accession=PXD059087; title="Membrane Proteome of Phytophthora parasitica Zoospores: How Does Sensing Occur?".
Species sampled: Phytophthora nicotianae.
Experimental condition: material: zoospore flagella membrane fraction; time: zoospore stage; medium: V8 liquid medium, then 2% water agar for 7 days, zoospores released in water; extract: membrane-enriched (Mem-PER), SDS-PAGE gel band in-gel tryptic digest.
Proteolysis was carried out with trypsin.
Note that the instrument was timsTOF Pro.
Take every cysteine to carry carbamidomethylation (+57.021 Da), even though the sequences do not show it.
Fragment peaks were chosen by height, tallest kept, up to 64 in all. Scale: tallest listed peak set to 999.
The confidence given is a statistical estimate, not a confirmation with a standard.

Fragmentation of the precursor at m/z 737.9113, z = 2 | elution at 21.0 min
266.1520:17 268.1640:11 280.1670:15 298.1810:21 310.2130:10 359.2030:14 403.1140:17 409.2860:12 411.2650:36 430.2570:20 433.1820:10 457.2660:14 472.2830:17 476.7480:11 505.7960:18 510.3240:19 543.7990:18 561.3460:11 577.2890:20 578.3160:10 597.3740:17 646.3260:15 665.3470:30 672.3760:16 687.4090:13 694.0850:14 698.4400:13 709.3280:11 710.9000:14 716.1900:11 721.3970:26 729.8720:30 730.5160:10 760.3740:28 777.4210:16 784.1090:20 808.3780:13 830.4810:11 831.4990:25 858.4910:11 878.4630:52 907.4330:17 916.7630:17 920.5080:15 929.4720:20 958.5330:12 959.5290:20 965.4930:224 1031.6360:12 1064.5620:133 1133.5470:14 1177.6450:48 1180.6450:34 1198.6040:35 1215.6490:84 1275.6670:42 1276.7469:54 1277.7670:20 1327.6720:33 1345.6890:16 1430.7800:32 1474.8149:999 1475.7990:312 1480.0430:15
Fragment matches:
  280.1670 b3-H2O
  298.1810 b3
  310.2130 internal PVL
  411.2650 b4
  510.3240 b5
  577.2890 y5
  672.3760 y6-H2O
  760.3740 y7-NH3
  777.4210 y7
  878.4630 y8
  965.4930 y9
  1064.5620 y10
  1177.6450 y11
  1474.8149 p
Potential peptides:
* TPVLVSTSLQSSQK (very likely, 90%)
Mods: none; Calculated monoisotopic mass: 1473.8039 Da; Precursor error: +2.8 ppm; Intensity explained: 56%; Cleavages seen: 6 of 13; Precursor neutral mass: 1473.808 Da; Residues whose order the peaks leave open: T1-V3, S8-L9, Q10-K14